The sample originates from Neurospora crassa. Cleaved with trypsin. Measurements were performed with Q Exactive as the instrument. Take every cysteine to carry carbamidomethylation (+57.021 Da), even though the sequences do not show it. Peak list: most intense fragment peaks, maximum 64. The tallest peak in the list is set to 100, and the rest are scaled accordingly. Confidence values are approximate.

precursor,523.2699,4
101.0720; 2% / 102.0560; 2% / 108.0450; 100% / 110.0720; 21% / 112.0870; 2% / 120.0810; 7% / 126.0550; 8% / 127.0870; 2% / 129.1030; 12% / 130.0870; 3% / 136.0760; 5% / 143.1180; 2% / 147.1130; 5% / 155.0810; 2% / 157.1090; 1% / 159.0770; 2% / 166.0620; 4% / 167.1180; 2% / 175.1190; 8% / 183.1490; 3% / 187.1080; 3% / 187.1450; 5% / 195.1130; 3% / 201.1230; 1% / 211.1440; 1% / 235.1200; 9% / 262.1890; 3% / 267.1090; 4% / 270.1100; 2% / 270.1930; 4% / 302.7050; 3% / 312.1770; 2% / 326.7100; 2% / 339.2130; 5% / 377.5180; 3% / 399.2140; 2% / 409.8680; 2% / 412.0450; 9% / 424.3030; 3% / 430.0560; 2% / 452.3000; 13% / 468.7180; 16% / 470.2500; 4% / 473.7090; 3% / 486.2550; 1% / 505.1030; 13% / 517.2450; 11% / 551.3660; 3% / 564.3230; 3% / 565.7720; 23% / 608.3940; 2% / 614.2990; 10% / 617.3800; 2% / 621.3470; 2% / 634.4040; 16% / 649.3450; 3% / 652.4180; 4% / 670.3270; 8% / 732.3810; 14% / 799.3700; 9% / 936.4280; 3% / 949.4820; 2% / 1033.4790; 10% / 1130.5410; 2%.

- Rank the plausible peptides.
  RIS(+79.97)LVTIPPPHEAEAHSR
Confidence: secure, 99%

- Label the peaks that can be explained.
  Imm-E = 102.0560, Imm-H = 110.0720, Imm-R-NH3 = 112.0870, b2-NH3++ = 127.0870, y1-H2O = 157.1090, int(PP-CO) = 167.1180, y1 = 175.1190, int(IP-CO) = 183.1490, int(PP) = 195.1130, int(VT) = 201.1230, int(IP) = 211.1440, int(PH) = 235.1200, int(HE) = 267.1090, b2 = 270.1930, b6-H3PO4++ = 326.7100, b3-H3PO4 = 339.2130, y10+++ = 377.5180, y3 = 399.2140, y11+++ = 409.8680, b4-H3PO4 = 452.3000, y8++ = 468.7180, y4 = 470.2500, y9++ = 517.2450, b5-H3PO4 = 551.3660, y10++ = 565.7720, y11++ = 614.2990, a5 = 621.3470, b5 = 649.3450, b6-H3PO4 = 652.4180, y6 = 670.3270, b6-H2O = 732.3810, y7 = 799.3700, y8 = 936.4280, b17-H2O++ = 949.4820, y9 = 1033.4790, y10 = 1130.5410